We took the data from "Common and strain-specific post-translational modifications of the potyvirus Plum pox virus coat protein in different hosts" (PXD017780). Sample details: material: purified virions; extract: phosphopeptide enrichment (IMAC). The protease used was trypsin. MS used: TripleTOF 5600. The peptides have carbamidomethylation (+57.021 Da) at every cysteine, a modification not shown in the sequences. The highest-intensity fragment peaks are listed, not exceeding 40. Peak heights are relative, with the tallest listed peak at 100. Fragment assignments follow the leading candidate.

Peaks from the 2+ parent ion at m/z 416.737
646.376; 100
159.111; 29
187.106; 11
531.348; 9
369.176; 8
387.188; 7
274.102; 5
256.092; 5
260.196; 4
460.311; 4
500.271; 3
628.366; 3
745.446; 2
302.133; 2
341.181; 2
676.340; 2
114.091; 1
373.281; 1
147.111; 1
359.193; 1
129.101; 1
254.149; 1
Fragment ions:
- 147.111: y1 +K
- 260.196: y2 +I
- 373.281: y3 +L
- 460.311: y4 +S
- 531.348: y5 +A
- 646.376: y6 +D
- 745.446: y7 +V
- 187.106: b2 +SV
- 302.133: b3 +D
- 129.101: y1-H2O
- 628.366: y6-H2O
- 159.111: a2
- 256.092: DAS-H2O internal
- 274.102: DAS internal
- 387.188: DASL internal
Match: SVDASLIK
Match confidence: 50%
Not ruled out: SVDASLLK (prob. 50%)
Mass alone cannot separate the I and L versions.